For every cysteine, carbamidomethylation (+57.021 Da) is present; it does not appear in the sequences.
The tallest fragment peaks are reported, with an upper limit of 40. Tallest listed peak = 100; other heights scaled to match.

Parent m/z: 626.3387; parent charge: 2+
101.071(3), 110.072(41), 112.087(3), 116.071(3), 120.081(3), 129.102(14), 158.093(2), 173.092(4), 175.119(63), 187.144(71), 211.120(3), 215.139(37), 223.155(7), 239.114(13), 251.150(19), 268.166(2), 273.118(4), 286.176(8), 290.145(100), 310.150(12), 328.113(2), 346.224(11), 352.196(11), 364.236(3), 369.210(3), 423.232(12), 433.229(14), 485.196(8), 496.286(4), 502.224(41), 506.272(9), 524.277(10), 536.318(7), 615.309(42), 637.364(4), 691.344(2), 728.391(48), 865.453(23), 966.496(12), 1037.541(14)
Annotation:
175.119  y1 +R
290.145  y2 +D
502.224  y4 +PD
615.309  y5 +L
728.391  y6 +L
865.453  y7 +H
433.229  y7 2+
966.496  y8 +T
1037.541  y9 +A
215.139  b2 +TL
286.176  b3 +A
524.277  b5 +TH
637.364  b6 +L
158.093  y1-NH3
273.118  y2-NH3
485.196  y4-NH3
268.166  b3-H2O
369.210  b4-H2O
506.272  b5-H2O
187.144  a2
496.286  a5
173.092  internal AT
211.120  internal TH-CO
223.155  internal HL-CO
239.114  internal TH
251.150  internal HL
310.150  internal ATH
328.113  internal PDD
352.196  internal THL
364.236  internal HLL
423.232  internal LATH
110.072  Imm-H
112.087  Imm-R-NH3
Candidate sequences:
* TLATHLLPDDR | 0.99
Modified residues: none; Chemical formula: C54H90N16O18; Explained intensity: 94%; Cleavages seen: 8 of 10; Measured neutral mass: 1250.663 Da

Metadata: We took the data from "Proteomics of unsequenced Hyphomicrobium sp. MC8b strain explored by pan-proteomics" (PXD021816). The sample derives from Hyphomicrobium sp. MC8b. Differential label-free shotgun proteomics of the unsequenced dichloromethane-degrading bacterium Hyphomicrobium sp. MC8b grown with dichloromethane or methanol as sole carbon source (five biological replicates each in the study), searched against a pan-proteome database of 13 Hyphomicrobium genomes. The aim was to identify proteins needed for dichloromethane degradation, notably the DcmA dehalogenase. Conditions of this sample: strain: MC8b; material: cells; medium: mineral minimal medium; time: exponential phase; genome: PRJEB40967. The digest was prepared with trypsin. For these measurements the instrument was Q Exactive HF.